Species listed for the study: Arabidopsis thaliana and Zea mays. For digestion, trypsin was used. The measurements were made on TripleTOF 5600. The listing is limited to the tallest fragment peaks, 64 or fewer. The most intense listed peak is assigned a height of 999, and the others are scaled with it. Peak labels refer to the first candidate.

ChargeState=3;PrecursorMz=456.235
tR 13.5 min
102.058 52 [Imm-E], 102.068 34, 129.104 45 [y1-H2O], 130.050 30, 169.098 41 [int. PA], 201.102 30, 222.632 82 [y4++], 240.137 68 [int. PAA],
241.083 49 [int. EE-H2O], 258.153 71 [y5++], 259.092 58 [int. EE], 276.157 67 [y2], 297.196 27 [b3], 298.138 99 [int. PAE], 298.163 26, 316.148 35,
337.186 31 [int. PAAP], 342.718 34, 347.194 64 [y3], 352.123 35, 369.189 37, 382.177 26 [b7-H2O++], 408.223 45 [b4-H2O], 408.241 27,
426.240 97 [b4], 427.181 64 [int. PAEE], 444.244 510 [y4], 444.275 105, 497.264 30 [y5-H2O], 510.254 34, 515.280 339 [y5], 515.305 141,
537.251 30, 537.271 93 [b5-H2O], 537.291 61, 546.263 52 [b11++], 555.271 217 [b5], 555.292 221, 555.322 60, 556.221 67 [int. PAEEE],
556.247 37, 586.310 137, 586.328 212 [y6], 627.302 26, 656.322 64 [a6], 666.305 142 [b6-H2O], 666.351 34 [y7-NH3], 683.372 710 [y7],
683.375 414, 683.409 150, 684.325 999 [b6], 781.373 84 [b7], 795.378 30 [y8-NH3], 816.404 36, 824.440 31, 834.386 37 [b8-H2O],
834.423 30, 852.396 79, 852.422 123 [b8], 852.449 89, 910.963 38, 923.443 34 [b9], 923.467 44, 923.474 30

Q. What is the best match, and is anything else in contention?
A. {"KPAEEEPAAPAEK": "confident, 99%"}

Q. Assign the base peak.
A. It is b6 at m/z 684.325: the first 6 residues (KPAEEE), charge 1+.

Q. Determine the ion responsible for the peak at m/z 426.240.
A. m/z 426.240 corresponds to b4, i.e. the first 4 residues (KPAE), charge 1+.